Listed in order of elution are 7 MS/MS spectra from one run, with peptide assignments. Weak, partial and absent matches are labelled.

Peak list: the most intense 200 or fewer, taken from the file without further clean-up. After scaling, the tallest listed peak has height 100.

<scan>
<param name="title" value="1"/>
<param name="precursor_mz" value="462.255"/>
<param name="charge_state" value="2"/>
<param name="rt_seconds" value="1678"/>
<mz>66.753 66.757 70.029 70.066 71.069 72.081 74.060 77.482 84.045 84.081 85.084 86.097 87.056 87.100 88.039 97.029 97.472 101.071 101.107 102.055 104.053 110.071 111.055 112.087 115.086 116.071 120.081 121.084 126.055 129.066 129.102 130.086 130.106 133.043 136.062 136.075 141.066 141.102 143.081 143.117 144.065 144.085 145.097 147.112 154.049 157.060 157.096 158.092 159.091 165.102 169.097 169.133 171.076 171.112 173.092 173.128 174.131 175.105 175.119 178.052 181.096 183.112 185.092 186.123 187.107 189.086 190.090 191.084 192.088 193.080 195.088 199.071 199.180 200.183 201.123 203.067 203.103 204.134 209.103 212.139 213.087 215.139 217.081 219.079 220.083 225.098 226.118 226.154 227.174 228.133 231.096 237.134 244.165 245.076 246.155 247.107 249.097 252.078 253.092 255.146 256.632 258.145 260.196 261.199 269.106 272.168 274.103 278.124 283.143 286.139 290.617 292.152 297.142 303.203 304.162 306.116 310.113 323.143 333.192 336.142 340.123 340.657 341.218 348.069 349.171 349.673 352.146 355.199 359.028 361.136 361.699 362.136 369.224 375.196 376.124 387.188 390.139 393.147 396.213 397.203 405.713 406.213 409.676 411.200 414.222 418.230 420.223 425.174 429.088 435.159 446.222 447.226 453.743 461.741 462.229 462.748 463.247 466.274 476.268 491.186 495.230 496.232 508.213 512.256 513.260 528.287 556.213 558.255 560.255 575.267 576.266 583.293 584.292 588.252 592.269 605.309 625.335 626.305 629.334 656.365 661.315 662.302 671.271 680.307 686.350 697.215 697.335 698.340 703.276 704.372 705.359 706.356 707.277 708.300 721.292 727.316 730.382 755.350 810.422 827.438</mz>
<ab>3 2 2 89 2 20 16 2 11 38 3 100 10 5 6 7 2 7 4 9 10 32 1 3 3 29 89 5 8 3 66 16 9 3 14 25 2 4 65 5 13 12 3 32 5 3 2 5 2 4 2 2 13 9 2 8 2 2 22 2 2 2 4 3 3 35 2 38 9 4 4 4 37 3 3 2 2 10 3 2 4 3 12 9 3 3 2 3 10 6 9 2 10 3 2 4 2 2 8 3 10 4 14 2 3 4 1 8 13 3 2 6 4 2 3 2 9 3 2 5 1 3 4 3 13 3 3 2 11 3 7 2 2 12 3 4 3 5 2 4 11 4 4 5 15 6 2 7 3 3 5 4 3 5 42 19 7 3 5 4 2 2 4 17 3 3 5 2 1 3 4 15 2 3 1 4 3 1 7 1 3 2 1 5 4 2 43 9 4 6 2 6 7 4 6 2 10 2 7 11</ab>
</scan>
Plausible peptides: {"LLNAHAER": "99%"}
Explained intensity: 26%
Annotated peaks: y1+ +R at 175.119 | y2+ +E at 304.162 | y3+ +A at 375.196 | y4+ +H at 512.256 | y4++ at 256.632 | y5+ +A at 583.293 | y5++ at 292.152 | y6+ +N at 697.335 | y6++ at 349.171 | y7+ +L at 810.422 | y7++ at 405.713 | b2+ +LL at 227.174 | b3+ +N at 341.218 | y1-NH3+ at 158.092 | y4-NH3+ at 495.230 | y5-H2O++ at 283.143 | y6-NH3+ at 680.307 | y6-NH3++ at 340.657 | y7-NH3++ at 397.203 | a2+ at 199.180 | prec-NH3++ at 453.743 | NAH internal at 323.143 | E-H2O immonium at 84.045 | L/I immonium at 86.097 | N immonium at 87.056 | E immonium at 102.055 | H immonium at 110.071 | R-NH3 immonium at 112.087 | L/I immonium iso1 at 87.100 | a2+ iso1 at 200.183 | y6++ iso1 at 349.673 | y7++ iso1 at 406.213 | y4+ iso1 at 513.260 | y5+ iso1 at 584.292 | y6+ iso1 at 698.340

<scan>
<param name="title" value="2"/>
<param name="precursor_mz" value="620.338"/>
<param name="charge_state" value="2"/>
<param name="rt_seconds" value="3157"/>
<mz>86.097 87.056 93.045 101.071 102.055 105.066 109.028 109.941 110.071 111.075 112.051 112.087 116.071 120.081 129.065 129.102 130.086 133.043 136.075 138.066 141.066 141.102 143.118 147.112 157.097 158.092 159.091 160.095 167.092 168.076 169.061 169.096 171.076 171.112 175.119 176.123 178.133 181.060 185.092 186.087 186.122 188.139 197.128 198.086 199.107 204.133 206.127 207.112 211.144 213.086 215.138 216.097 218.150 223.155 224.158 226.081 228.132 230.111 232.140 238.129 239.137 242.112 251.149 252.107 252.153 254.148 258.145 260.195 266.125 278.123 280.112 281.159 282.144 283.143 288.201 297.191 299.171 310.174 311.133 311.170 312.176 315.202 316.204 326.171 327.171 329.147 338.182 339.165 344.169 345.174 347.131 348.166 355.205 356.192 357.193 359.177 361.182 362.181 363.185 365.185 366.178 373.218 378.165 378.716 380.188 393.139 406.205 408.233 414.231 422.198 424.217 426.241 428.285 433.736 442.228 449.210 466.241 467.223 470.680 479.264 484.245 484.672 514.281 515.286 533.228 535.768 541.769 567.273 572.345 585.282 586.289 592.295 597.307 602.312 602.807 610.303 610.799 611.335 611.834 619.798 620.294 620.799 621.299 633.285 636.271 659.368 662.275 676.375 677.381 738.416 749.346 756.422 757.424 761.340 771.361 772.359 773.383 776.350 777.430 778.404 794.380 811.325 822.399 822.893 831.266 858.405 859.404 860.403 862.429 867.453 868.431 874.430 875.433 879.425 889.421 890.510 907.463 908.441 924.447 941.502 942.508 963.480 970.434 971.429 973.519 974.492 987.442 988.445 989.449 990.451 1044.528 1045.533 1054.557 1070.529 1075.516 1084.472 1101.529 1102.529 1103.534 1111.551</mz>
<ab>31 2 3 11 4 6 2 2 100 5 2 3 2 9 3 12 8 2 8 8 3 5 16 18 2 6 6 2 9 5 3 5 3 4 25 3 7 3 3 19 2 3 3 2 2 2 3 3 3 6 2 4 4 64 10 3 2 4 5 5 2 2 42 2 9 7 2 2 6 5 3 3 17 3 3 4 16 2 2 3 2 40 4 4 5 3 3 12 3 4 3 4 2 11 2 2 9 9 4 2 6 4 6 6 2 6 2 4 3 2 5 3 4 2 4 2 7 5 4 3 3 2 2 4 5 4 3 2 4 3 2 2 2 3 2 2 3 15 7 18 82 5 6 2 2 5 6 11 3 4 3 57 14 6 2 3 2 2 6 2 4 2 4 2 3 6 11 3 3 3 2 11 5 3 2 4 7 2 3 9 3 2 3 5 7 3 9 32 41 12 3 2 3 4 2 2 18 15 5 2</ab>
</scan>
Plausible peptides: {"QGLGQPSGSLPAK": "99%"}
Explained intensity: 29%
Annotated peaks: y1+ +K at 147.112 | y2+ +A at 218.150 | y3+ +P at 315.202 | y4+ +L at 428.285 | y6+ +GS at 572.345 | y7+ +S at 659.368 | y8+ +P at 756.422 | y8++ at 378.716 | y10+ +GQ at 941.502 | b2+ +QG at 186.087 | b3+ +L at 299.171 | b4+ +G at 356.192 | b5+ +Q at 484.245 | y1-H2O+ at 129.102 | y1-NH3+ at 130.086 | y3-H2O+ at 297.191 | y8-H2O+ at 738.416 | y9-NH3+ at 867.453 | y9-H2O++ at 433.736 | b2-H2O+ at 168.076 | b2-NH3+ at 169.061 | b3-H2O+ at 281.159 | b3-NH3+ at 282.144 | b4-H2O+ at 338.182 | b4-NH3+ at 339.165 | b5-H2O+ at 466.241 | b5-NH3+ at 467.223 | b9-H2O+ at 794.380 | b10-H2O+ at 907.463 | b10-NH3+ at 908.441 | a1+ at 101.071 | a2+ at 158.092 | prec-H2O++ at 611.335 | GLG internal at 228.132 | PSG internal at 242.112 | GSL internal at 258.145 | PSGS internal at 329.147 | SGSL internal at 345.174 | PSGSL internal at 442.228 | L/I immonium at 86.097 | y3+ iso1 at 316.204 | b4+ iso1 at 357.193 | prec-H2O++ iso1 at 611.834 | y8+ iso1 at 757.424 | y10+ iso1 at 942.508

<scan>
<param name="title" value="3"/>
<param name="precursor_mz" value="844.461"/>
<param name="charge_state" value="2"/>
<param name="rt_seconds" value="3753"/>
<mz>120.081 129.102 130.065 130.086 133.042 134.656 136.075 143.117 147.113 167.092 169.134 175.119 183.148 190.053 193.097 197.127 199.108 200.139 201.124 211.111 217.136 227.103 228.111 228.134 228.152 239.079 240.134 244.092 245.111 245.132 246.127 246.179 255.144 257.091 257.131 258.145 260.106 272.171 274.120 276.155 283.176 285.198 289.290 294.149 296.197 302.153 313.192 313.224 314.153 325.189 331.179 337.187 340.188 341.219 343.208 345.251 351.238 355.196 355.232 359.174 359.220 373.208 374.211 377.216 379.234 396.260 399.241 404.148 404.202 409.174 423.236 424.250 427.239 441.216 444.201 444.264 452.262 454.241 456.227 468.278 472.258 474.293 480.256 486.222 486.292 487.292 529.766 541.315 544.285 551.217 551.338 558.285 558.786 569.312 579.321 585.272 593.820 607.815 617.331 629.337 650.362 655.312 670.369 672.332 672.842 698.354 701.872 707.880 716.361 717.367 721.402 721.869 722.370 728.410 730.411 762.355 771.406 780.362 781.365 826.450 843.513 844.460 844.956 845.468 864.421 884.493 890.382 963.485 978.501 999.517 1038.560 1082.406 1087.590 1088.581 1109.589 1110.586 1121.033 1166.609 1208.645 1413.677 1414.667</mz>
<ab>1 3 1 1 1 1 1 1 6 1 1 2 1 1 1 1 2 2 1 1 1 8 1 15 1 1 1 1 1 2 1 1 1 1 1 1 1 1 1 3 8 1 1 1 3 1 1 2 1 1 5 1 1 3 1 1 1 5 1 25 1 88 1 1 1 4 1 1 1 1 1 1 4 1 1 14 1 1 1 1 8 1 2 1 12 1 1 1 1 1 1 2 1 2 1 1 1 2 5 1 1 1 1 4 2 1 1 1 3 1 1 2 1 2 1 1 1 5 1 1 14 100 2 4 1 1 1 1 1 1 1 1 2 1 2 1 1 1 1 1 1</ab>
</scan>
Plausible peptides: {"TALH[Carbamidomethyl]VAAAEGHVEVVK": "30%", "[Carbamidomethyl]-TALHVAAAEGHVEVVK": "5%"}
Annotated peaks for the leading candidate: y1+ +K at 147.113 | y2+ +V at 246.179 | y3+ +V at 345.251 | y4+ +E at 474.293 | y10+ at 1038.560 | y11+ +A at 1109.589 | y12+ +V at 1208.645 | y13++ +H[Carbamidomethyl] at 701.872 | b4+ at 480.256 | b5+ +V at 579.321 | b6+ +A at 650.362 | b7+ +A at 721.402 | b10+ +AEG at 978.501 | b11++ +H at 558.285 | b12++ +V at 607.815 | b13++ +E at 672.332 | b14++ +V at 721.869 | b15++ +V at 771.406 | y1-H2O+ at 129.102 | y1-NH3+ at 130.086 | a4+ at 452.262 | prec++ at 844.460 | b11++ iso1 at 558.786 | b14++ iso1 at 722.370 | prec++ iso1 at 844.956 | y11+ iso1 at 1110.586

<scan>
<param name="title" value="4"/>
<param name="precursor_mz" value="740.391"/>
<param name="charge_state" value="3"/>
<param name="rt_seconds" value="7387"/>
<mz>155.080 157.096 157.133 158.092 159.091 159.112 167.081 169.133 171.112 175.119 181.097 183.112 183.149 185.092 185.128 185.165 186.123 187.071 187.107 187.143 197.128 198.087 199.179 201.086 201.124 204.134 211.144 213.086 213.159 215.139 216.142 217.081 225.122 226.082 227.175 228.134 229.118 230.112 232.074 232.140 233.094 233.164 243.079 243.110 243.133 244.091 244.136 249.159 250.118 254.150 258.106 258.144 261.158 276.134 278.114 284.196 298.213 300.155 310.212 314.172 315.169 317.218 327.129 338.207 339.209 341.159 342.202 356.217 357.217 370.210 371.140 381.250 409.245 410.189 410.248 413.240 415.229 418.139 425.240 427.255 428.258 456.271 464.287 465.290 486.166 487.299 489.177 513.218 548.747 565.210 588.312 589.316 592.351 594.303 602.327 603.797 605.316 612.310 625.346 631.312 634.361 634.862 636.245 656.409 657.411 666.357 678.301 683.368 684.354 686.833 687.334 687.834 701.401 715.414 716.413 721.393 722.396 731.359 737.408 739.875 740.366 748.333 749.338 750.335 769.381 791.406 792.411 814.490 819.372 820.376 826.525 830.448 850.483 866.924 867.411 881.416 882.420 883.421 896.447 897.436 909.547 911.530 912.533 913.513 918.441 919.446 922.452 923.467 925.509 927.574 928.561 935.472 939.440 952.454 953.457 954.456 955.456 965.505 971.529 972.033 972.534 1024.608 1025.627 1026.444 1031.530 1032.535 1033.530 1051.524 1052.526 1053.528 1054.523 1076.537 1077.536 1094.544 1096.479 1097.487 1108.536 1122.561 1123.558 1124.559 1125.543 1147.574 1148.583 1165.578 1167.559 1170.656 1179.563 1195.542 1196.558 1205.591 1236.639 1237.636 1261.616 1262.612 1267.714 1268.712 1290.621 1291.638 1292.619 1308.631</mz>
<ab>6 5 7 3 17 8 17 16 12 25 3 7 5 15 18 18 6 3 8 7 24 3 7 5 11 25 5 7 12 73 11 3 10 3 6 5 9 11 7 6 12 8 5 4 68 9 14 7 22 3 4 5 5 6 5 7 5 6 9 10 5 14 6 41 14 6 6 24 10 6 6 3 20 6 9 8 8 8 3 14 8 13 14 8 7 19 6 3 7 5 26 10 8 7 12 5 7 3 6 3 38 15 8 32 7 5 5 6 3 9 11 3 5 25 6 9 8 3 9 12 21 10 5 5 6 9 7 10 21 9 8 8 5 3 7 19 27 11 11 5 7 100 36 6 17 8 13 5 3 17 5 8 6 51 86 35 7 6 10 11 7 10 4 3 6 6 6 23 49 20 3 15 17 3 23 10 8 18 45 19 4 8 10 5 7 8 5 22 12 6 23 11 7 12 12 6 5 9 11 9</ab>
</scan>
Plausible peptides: {"NYPEGH[Carbamidomethyl]QAAAVLPVLDLAQR": "30%", "[Carbamidomethyl]-NYPEGHQAAAVLPVLDLAQR": "5%"}
Annotated peaks for the leading candidate: y1+ +R at 175.119 | y4+ +LAQ at 487.299 | y5+ +D at 602.327 | y6+ +L at 715.414 | y7+ +V at 814.490 | y8+ +P at 911.530 | y8++ at 456.271 | y9+ +L at 1024.608 | y18++ at 971.529 | b2+ +NY at 278.114 | b9++ at 513.218 | b10+ +A at 1096.479 | b10++ at 548.747 | b11+ +V at 1195.542 | b12+ +L at 1308.631 | b16++ at 866.924 | b17++ +L at 923.467 | y1-NH3+ at 158.092 | b12-H2O+ at 1290.621 | a2+ at 250.118 | a11+ at 1167.559 | y6+ iso1 at 716.413 | y8+ iso1 at 912.533 | y18++ iso1 at 972.033 | y18++ iso2 at 972.534 | b10+ iso1 at 1097.487

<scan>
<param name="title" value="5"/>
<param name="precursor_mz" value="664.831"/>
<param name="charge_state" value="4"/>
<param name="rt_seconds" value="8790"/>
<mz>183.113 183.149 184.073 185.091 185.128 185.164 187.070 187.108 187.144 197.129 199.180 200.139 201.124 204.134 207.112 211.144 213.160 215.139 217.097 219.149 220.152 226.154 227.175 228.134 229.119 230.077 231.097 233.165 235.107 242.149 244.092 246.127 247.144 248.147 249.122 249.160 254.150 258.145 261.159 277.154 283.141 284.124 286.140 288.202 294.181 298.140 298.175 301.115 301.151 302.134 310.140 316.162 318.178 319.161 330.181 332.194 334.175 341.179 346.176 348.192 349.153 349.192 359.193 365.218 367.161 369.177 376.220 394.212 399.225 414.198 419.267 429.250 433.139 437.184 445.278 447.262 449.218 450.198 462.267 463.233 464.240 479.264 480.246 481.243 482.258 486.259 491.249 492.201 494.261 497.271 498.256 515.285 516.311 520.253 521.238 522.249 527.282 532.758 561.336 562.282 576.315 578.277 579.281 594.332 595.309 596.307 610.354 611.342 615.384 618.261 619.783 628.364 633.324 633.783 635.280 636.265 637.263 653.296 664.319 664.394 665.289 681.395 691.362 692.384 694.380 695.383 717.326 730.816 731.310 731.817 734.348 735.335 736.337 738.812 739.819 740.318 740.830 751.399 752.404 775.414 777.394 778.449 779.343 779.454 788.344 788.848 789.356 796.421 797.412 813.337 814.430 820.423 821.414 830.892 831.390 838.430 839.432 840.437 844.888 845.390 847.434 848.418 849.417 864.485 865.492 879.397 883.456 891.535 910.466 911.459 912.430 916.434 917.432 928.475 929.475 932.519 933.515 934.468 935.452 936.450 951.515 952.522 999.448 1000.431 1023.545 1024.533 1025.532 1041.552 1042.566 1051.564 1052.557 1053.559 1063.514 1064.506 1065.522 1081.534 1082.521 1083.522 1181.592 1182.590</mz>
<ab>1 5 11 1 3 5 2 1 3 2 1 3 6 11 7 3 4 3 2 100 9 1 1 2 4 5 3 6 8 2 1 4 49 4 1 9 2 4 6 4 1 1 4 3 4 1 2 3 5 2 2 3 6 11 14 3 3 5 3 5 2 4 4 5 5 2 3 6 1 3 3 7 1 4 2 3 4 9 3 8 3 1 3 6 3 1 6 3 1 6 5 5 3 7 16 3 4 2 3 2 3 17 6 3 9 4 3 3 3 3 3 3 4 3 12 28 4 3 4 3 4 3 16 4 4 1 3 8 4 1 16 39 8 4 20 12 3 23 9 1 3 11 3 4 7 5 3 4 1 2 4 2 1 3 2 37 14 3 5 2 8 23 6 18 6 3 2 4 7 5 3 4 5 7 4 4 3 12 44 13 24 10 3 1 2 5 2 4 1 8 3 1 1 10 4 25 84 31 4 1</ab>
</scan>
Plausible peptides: {"ASSWWTHVEMGPPDPILGVTEAFK picked at isotope +1": "85%"}
Explained intensity: 11%
Annotated peaks: y2+ +FK at 294.181 | y3+ +A at 365.218 | y3++ at 183.113 | y4+ +E at 494.261 | y5+ +T at 595.309 | y6+ +V at 694.380 | y7+ +G at 751.399 | y8+ +L at 864.485 | y13++ at 692.384 | b5+ at 618.261 | b20++ at 1081.534 | y2-NH3+ at 277.154 | y3-NH3+ at 348.192 | y5-NH3+ at 578.277 | y15-H2O++ at 777.394 | y5-NH3+ iso1 at 579.281 | y5+ iso1 at 596.307 | y6+ iso1 at 695.383 | y7+ iso1 at 752.404 | y8+ iso1 at 865.492

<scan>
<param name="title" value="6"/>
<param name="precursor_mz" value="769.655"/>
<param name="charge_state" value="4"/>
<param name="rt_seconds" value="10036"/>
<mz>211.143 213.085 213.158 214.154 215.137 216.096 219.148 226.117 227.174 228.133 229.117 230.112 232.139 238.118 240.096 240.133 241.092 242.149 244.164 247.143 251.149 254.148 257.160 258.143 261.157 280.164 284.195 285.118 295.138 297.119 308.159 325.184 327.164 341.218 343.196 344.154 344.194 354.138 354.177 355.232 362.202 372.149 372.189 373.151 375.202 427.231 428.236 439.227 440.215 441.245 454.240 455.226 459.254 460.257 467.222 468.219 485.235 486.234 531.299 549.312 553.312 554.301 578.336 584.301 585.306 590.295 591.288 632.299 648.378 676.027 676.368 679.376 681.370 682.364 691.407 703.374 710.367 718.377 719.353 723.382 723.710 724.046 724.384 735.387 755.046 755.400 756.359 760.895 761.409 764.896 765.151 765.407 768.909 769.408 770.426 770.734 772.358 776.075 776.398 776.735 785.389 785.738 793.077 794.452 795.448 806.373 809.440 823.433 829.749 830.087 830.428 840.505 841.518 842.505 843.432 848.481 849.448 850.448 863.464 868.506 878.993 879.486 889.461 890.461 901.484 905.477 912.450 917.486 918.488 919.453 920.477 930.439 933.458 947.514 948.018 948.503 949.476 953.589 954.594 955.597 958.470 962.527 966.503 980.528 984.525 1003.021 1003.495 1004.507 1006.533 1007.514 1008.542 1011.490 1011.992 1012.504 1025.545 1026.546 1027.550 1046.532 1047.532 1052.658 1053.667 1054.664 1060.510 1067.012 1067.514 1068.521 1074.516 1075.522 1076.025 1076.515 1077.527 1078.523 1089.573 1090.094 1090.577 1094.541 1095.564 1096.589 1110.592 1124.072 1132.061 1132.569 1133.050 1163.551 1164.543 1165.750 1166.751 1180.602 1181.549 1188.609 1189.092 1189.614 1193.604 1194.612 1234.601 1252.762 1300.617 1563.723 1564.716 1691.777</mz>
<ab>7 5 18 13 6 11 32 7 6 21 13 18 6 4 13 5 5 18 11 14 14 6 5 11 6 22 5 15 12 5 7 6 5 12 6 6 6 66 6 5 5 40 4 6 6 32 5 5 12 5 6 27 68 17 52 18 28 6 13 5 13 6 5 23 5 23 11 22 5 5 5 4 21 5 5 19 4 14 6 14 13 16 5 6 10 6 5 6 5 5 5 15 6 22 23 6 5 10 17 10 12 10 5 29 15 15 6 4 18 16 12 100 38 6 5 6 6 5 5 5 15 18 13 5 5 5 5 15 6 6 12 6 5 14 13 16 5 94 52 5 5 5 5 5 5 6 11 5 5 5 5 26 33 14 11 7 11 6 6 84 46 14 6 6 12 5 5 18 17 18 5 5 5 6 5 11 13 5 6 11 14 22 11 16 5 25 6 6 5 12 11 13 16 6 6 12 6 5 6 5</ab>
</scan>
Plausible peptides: {"QPVFVQLLQGVFRVYHC[Carbamidomethyl]NWLMPSQK picked at isotope +1": "99%"}
Explained intensity: 25%
Annotated peaks: y3+ +SQK at 362.202 | y4+ +P at 459.254 | y5+ +M at 590.295 | y6+ +L at 703.374 | y7+ +W at 889.461 | y8+ +N at 1003.495 | y9+ +C[Carbamidomethyl] at 1163.551 | y10+ +H at 1300.617 | y14++ at 933.458 | y16++ +GV at 1011.490 | y17++ +Q at 1075.522 | y18++ +L at 1132.061 | y18+++ at 755.046 | y19++ +L at 1188.609 | y22+++ +FVQ at 917.486 | b2+ +QP at 226.117 | b3+ +V at 325.184 | y2-H2O+ at 257.160 | y2-NH3+ at 258.143 | y3-H2O+ at 344.194 | y4-H2O+ at 441.245 | y17-NH3++ at 1067.012 | b3-NH3+ at 308.159 | b4-H2O+ at 454.240 | b4-NH3+ at 455.226 | b5-H2O+ at 553.312 | b5-NH3+ at 554.301 | b6-H2O+ at 681.370 | b6-NH3+ at 682.364 | b7-H2O+ at 794.452 | b15-H2O++ at 878.993 | b15-NH3++ at 879.486 | b16-H2O++ at 947.514 | b17-H2O++ at 1027.550 | prec-H2O++++ at 764.896 | prec-NH3++++ at 765.151 | VQL internal at 341.218 | QLL internal at 355.232 | FVQ internal at 375.202 | y4+ iso1 at 460.257 | prec-NH3++++ iso1 at 765.407 | y7+ iso1 at 890.461 | b16-H2O++ iso1 at 948.018 | y16++ iso1 at 1011.992 | y17-NH3++ iso1 at 1067.514 | y17++ iso1 at 1076.025 | y18++ iso1 at 1132.569

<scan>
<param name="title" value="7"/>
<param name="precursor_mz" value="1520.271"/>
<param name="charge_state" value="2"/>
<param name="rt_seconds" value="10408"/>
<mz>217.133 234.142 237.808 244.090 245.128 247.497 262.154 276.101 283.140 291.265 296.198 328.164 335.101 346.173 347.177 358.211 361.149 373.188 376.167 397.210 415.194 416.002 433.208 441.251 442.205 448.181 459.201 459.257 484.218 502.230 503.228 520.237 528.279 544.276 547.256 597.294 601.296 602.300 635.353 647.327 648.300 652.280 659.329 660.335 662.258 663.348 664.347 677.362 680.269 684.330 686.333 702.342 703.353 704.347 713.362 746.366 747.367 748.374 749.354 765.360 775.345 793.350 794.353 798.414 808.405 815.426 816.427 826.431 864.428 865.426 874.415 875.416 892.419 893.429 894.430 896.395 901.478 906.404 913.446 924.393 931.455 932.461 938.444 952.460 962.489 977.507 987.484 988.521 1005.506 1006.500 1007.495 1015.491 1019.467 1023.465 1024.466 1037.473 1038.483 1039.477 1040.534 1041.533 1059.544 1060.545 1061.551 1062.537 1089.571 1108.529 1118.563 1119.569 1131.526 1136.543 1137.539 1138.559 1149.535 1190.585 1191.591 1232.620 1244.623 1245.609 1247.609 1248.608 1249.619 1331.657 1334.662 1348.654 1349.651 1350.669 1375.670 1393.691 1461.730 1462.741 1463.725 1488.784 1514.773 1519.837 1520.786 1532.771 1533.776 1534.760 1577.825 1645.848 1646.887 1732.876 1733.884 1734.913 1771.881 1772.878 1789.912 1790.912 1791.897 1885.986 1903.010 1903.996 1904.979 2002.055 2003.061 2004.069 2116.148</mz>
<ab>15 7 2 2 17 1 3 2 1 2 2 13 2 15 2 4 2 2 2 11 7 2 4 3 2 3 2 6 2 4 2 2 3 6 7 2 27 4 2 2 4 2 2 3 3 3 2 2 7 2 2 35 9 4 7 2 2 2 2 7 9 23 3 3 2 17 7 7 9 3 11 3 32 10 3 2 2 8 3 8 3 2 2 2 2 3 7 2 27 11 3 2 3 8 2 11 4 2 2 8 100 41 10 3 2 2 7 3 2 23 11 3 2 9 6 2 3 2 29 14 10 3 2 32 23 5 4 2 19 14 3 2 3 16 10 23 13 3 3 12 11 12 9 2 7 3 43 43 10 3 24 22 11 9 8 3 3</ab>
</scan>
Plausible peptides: {"IMPFTSSC[Carbamidomethyl]LVIGSLALTGMPFLTGFYSK picked at isotope +1": "99%"}
Explained intensity: 65%
Annotated peaks: y2+ +SK at 234.142 | y3+ +Y at 397.210 | y4+ +F at 544.276 | y5+ +G at 601.296 | y6+ +T at 702.342 | y7+ +L at 815.426 | y8+ +F at 962.489 | y9+ +P at 1059.544 | y10+ +M at 1190.585 | y11+ +G at 1247.609 | y12+ +T at 1348.654 | y13+ +L at 1461.730 | y14+ +A at 1532.771 | y15+ +L at 1645.848 | y16+ +S at 1732.876 | y17+ +G at 1789.912 | y18+ +I at 1903.010 | y19+ +V at 2002.055 | b2+ +IM at 245.128 | b8+ at 924.393 | b9+ +L at 1037.473 | b10+ +V at 1136.543 | b13+ +IGS at 1393.691 | b15+ +LA at 1577.825 | y6-H2O+ at 684.330 | y9-H2O+ at 1041.533 | y14-H2O+ at 1514.773 | y17-H2O+ at 1771.881 | y18-NH3+ at 1885.986 | b6-H2O+ at 659.329 | b9-H2O+ at 1019.467 | b13-H2O+ at 1375.670 | a2+ at 217.133 | a8+ at 896.395 | PFT-H2O internal at 328.164 | SSC[Carbamidomethyl] internal at 335.101 | PFT internal at 346.173 | PFL internal at 358.211 | SC[Carbamidomethyl]L internal at 361.149 | C[Carbamidomethyl]LV internal at 373.188 | MPF internal at 376.167 | PFTS internal at 433.208 | SSC[Carbamidomethyl]L internal at 448.181 | PFLT internal at 459.257 | PFTSS internal at 520.237 | PFLTGF internal at 663.348 | PFTSSC[Carbamidomethyl] internal at 680.269 | PFT internal iso1 at 347.177 | y5+ iso1 at 602.300 | b6-H2O+ iso1 at 660.335 | PFLTGF internal iso1 at 664.347 | y7+ iso1 at 816.427 | b9+ iso1 at 1038.483 | y9+ iso1 at 1060.545 | y9+ iso2 at 1061.551 | b10+ iso1 at 1137.539 | y10+ iso1 at 1191.591 | y11+ iso1 at 1248.608 | y11+ iso2 at 1249.619 | y12+ iso1 at 1349.651 | y13+ iso1 at 1462.741 | y14+ iso1 at 1533.776 | y16+ iso1 at 1733.884 | y17-H2O+ iso1 at 1772.878 | y17+ iso1 at 1790.912 | y19+ iso1 at 2003.061 | y19+ iso2 at 2004.069

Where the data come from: Sample: Mus musculus. Experimental condition: genotype: wild type. The digestion used trypsin. Which instrument and fragmentation? Q Exactive Plus and HCD.